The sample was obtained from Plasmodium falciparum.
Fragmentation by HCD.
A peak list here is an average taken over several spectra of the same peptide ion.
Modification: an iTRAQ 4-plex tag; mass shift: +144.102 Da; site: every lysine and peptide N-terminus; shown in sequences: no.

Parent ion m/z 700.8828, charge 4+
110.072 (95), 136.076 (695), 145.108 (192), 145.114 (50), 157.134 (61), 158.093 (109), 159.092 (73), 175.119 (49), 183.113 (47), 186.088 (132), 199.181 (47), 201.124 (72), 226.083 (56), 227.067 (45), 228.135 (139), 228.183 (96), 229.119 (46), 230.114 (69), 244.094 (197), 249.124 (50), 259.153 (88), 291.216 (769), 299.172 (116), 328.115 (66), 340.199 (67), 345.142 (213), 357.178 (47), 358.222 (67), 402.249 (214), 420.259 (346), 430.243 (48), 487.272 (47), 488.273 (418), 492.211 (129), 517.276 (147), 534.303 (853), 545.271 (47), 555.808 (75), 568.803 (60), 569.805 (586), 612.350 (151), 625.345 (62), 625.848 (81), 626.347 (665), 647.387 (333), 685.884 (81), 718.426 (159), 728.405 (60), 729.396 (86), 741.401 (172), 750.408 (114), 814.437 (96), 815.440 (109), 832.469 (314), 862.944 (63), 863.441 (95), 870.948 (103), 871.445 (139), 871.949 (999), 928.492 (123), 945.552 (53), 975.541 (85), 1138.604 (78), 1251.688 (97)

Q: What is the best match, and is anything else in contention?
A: NVTEKDYIFTQDLINAINEK [firm]

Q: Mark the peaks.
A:
m/z 136.076: Y immonium
m/z 145.108: cleaved tag
m/z 158.093: internal-NA-CO
m/z 183.113: internal-VT-H2O
m/z 186.088: internal-NA
m/z 201.124: internal-VT
m/z 228.135: internal-IN
m/z 229.119: internal-DL
m/z 230.114: internal-TQ
m/z 244.094: internal-QD
m/z 249.124: internal-FT
m/z 259.153: b1
m/z 291.216: y1
m/z 299.172: internal-INA
m/z 345.142: internal-TQD
m/z 357.178: internal-QDL
m/z 358.222: b2
m/z 402.249: y2-H2O
m/z 420.259: y2
m/z 488.273: b6++
m/z 492.211: internal-FTQD
m/z 517.276: y3-NH3
m/z 534.303: y3
m/z 569.805: b7++
m/z 626.347: b8++
m/z 647.387: y4
m/z 718.426: y5
m/z 741.401: b10-H2O++
m/z 750.408: b10++
m/z 814.437: b11++
m/z 815.440: y6-NH3
m/z 832.469: y6
m/z 862.944: b12-H2O++
m/z 863.441: b12-NH3++
m/z 871.949: b12++
m/z 928.492: b13++
m/z 945.552: y7
m/z 975.541: b6
m/z 1138.604: b7
m/z 1251.688: b8

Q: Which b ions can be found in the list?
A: b1, b2, b6, b7, b8, b10, b11, b12 and b13.

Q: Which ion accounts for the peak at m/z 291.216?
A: Ion: y1. m/z: 291.216. Corresponds to the last residue (K), charge 1+.

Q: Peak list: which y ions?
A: y1, y2, y3, y4, y5, y6 and y7.